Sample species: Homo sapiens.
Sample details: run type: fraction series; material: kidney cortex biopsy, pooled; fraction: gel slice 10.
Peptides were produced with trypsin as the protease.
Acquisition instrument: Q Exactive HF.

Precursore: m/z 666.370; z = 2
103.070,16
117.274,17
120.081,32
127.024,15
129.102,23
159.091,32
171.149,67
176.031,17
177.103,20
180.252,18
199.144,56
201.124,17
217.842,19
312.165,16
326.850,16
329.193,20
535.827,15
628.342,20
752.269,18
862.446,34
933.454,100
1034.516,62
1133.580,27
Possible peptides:
- VVVTASFGIEPGR 0.90
Matched intensity: 52%
Bond coverage: 5 of 12
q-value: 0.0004
Protein: Acyl-CoA synthetase short-chain family member 3, mitochondrial (ACSS3, Q9H6R3)
Observed mass: 1330.725 Da
Identified fragments:
Imm-F: 120.081
a2+: 171.149
b2+: 199.144
VT internal: 201.124
y3-NH3+: 312.165
y3+: 329.193
y6+: 628.342
y8+: 862.446
y10+: 1034.516
y11+: 1133.580